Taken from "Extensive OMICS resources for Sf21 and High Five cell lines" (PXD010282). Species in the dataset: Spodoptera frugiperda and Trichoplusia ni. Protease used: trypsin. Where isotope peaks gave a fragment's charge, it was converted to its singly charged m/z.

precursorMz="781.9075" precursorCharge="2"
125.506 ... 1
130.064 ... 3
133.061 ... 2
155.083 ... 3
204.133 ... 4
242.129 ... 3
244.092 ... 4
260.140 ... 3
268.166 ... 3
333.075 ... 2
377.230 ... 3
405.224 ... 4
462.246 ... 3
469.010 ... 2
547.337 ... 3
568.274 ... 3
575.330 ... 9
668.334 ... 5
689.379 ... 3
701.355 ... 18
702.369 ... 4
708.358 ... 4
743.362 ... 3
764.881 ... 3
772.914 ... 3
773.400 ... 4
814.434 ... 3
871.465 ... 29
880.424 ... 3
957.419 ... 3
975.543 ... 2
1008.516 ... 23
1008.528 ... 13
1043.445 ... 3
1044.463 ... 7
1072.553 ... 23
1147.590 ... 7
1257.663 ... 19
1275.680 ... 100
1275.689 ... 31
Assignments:
m/z 155.08: internal PG
m/z 204.13: y2
m/z 260.14: a2
m/z 268.17: internal PGL
m/z 405.22: internal PGLH
m/z 462.25: internal PGLHG
m/z 575.33: internal PGLHGL
m/z 701.36: y6
m/z 772.91: parent-H2O²⁺
m/z 773.40: parent-NH3²⁺
m/z 814.43: y7
m/z 871.47: y8
m/z 1008.53: y9
m/z 1257.66: y12-H2O
m/z 1275.68: y12
Leading candidate: WTPGLHGLPERN(deam)GK (0.40)
Observed mass: 1561.800 Da